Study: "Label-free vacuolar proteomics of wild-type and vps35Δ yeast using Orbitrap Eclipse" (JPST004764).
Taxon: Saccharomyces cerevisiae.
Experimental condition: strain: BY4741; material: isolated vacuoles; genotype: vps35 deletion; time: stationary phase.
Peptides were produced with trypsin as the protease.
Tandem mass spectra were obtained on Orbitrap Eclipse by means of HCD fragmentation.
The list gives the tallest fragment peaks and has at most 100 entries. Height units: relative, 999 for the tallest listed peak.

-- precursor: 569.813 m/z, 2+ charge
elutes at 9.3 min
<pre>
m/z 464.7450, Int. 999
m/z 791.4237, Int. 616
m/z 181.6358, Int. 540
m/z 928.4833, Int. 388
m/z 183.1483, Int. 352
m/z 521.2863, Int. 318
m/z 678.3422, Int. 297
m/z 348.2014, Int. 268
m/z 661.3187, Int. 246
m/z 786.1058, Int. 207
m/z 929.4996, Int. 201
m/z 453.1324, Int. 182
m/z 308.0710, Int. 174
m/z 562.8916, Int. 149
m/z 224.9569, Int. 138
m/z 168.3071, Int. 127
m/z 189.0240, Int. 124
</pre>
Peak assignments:
678.34 → y7
791.42 → y8
928.48 → y9
464.75 → y9++
521.29 → y10++
348.20 → b3
661.32 → y7-NH3
183.15 → a2
Interpretation: PLHLQGSTASK [0.90]
Theoretical neutral mass: 1137.6142 Da | Matched intensity: 65% | Bond coverage: 4 of 10 | Protein match: Protein PET10 (PET10, P36139) | Taxon: Saccharomyces cerevisiae | Precursor neutral mass: 1137.611 Da